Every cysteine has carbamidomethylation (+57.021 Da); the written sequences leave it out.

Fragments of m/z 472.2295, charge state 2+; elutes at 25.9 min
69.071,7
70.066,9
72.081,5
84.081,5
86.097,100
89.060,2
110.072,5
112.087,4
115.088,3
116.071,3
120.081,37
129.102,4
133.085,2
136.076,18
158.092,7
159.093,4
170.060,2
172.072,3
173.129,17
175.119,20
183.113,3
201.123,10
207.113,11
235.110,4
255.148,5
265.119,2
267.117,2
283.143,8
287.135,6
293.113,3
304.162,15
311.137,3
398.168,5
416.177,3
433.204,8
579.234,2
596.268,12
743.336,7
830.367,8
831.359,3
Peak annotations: 86.097 (immonium L/I), 112.087 (immonium R-NH3), 120.081 (immonium F), 136.076 (immonium Y), 158.092 (y1-NH3), 173.129 (a2), 175.119 (y1), 183.113 (b2-H2O), 201.123 (b2), 207.113 (int SF-CO), 235.110 (int SF), 265.119 (int YE-CO), 283.143 (int FY-CO), 287.135 (y2-NH3), 293.113 (int YE), 304.162 (y2), 311.137 (int FY), 398.168 (int SFY), 416.177 (y3-NH3), 433.204 (y3), 596.268 (y4), 743.336 (y5), 830.367 (y6)
Interpretation: ISFYEER (confident)
Mods: none
Precursor error: -0.3 ppm
Matched intensity: 83%
Bonds covered: 6 of 6
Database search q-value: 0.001
Protein: Chromobox protein homolog 1 (Cbx1, P83917)
Taxon: Mus musculus
Specificity: one end was not made by the enzyme

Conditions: Sample species: Mus musculus. Recorded for this sample: strain: C57BL/6J; material: retina; extract: global proteome (no glycan enrichment). Digestion of the proteins employed trypsin. MS2 spectra: HCD, acquired on LTQ Orbitrap Velos.